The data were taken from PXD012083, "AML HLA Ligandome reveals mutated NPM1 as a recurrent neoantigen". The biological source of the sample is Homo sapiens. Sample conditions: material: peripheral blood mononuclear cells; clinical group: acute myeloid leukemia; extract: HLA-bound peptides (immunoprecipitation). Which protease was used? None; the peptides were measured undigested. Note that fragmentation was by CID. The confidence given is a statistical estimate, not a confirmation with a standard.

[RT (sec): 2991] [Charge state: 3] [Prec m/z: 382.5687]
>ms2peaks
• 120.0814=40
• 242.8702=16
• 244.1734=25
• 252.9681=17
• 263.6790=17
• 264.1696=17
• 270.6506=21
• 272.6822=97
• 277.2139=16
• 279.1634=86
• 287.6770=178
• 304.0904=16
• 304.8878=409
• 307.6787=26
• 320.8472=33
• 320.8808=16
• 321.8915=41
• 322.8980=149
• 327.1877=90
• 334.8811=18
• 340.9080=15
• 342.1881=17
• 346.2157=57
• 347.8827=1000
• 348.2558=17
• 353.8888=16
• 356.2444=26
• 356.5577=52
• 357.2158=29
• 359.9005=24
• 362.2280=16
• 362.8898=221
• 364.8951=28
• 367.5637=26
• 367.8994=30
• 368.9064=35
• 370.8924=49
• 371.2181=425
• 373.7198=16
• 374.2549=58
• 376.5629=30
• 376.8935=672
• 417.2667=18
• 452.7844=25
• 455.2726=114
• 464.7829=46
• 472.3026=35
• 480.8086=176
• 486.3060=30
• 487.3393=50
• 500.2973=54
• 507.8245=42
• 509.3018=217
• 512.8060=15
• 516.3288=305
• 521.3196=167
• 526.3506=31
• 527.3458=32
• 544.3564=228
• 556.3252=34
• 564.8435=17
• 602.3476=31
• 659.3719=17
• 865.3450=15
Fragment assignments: y3+ +RAK at 374.2549, y4+ +I at 487.3393, y4++ at 244.1734, y5+ +G at 544.3564, y5++ at 272.6822, y6++ +F at 346.2157, y8++ +RL at 480.8086, y9++ +A at 516.3288, b3+ +NAR at 342.1881, b4+ +L at 455.2726, b5+ +F at 602.3476, b6+ +G at 659.3719, b8++ +IR at 464.7829, b9++ +A at 500.2973, y3-H2O+ at 356.2444, y5-NH3++ at 264.1696, y8-NH3++ at 472.3026, prec-H2O+++ at 376.5629, prec-NH3+++ at 376.8935, immonium F at 120.0814
Plausible peptides:
  NARLFGIRAK (99%)
Modified residues: none
Chemical formula: C51H88N18O12
Calculated monoisotopic mass: 1144.6829 Da
Precursor mass error: +1.2 ppm
Matched intensity: 36%
Bonds covered: 9 of 9
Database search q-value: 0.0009
Source protein: Large ribosomal subunit protein eL13 (RPL13, P26373)
Protein positions: 188-197
Measured neutral mass: 1144.684 Da